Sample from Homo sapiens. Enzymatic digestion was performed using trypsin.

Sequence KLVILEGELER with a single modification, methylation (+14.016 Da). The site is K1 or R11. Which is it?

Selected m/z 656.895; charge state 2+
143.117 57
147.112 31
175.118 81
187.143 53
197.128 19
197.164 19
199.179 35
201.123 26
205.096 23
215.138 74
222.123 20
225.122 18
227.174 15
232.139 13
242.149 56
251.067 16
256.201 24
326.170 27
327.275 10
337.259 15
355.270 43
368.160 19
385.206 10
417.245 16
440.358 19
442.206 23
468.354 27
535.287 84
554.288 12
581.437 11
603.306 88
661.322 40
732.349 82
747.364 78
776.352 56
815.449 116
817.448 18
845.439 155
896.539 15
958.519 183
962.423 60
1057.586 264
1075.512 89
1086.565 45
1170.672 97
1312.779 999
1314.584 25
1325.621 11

The ions y7 at 845.439, y8 at 958.519 and y9 at 1057.586 fit K1 and not R11. The site of modification is K1; the peptide is K(+14.02)LVILEGELER.

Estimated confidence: 0.90
Annotated peaks: 175.12: y1, 256.20: b2, 327.28: a3, 337.26: b3-H2O, 355.27: b3, 417.25: y3, 440.36: a4, 468.35: b4, 581.44: b5, 603.31: y5, 732.35: y6, 845.44: y7, 896.54: b8, 958.52: y8, 1057.59: y9, 1170.67: y10, 1312.78: parent